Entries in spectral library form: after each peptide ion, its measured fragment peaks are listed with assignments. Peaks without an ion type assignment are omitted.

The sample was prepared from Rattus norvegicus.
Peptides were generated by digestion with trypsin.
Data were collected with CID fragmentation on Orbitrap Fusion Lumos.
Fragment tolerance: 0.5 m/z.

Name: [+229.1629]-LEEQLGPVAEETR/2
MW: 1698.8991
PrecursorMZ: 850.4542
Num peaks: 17
343.33 244 b1
472.26 311 b2
601.41 268 b3
605.16 174 y5
729.31 716 b4
801.33 612 y7
841.50 999 p-H2O 2+
858.46 398 y8
899.37 403 b6
971.54 391 y9
1095.68 266 b8
1099.69 355 y10
1166.81 240 b9
1228.60 368 y11
1295.63 370 b10
1357.60 390 y12
1424.72 463 b11
Match confidence: near certain, 99%

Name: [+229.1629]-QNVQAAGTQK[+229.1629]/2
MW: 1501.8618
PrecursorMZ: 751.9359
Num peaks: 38
330.22 86 a1
358.18 230 b1
376.32 224 y1
444.27 46 a2
472.22 327 b2
473.26 36 b2 iso1
486.31 24 y2-H2O
487.27 36 y2-NH3
504.29 147 y2
543.33 266 a3
571.31 445 b3
588.33 40 y3-NH3
605.30 116 y3
644.28 32 y4-H2O
662.34 568 y4
663.33 40 y4 iso1
671.34 43 a4
699.39 582 b4
700.42 28 b4 iso1
733.41 587 y5
734.36 137 y5 iso1
743.40 999 p-H2O 2+
770.44 388 b5
771.51 24 b5 iso1
804.43 537 y6
841.48 436 b6
842.40 32 b6 iso1
898.43 115 b7
914.50 70 y7-H2O
915.48 230 y7-NH3
932.53 590 y7
933.64 24 y7 iso1
999.49 172 b8
1031.64 268 y8
1109.57 83 b9-H2O
1127.63 220 b9
1145.64 553 y9
1146.49 43 y9 iso1
Match confidence: near certain, 99%